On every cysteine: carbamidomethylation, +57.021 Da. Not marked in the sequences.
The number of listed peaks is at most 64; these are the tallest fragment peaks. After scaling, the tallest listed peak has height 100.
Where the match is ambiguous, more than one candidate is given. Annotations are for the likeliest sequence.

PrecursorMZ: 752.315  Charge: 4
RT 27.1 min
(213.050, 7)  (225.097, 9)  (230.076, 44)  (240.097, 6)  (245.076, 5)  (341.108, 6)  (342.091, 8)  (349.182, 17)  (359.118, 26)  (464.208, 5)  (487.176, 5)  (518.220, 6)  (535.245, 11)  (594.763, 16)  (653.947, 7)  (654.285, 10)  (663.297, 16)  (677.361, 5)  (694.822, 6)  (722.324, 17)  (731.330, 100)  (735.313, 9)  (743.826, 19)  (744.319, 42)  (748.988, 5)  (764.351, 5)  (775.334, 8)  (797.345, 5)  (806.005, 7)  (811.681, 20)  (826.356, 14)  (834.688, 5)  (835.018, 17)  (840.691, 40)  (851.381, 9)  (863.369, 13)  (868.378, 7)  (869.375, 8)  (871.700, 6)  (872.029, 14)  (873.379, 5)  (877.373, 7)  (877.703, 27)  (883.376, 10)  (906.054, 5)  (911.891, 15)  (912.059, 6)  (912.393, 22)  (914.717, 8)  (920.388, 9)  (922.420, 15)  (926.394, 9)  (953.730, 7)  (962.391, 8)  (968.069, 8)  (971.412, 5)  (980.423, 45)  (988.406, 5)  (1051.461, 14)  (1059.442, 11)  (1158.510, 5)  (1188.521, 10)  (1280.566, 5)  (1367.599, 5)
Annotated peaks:
ion	m/z
y3 +SSR	349.182
y4 +D	464.208
y5 +A	535.245
y6 +Q	663.297
y7 +T	764.351
y8 +S	851.381
y9 +A	922.420
y10 +E	1051.461
y11 +H	1188.521
y11²⁺	594.763
y14²⁺ +SHH	775.334
y15²⁺ +W	868.378
y16²⁺ +S	911.891
y17²⁺ +H	980.423
y17³⁺	653.947
y22³⁺	811.681
y23³⁺ +S	840.691
y24³⁺ +Q	883.376
y25³⁺ +E	926.394
b2 +ND	230.076
b3 +E	359.118
b4 +Q	487.176
y5-NH3	518.220
y12-H2O²⁺	654.285
y17-H2O²⁺	971.412
b2-NH3	213.050
b3-H2O	341.108
b3-NH3	342.091
int HS	225.097
int DE	245.076
y16²⁺ iso1	912.393
Assignment: NDEQSGDGSR(cit)HSWSHHHEASTQADSSR 85%; anything else 15%
Elemental formula: C118H172N44O50 | Cleavages seen: 17 of 26 | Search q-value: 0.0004 | Organism: Homo sapiens | Order taken from the database: N1-D2, G6-R10, S14-H16, S25-R27

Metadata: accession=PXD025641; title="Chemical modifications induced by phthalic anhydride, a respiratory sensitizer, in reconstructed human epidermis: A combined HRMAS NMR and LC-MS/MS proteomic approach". Sample from Homo sapiens. The sample: material: reconstructed human epidermis. The digestion used trypsin. Recorded on Q Exactive HF.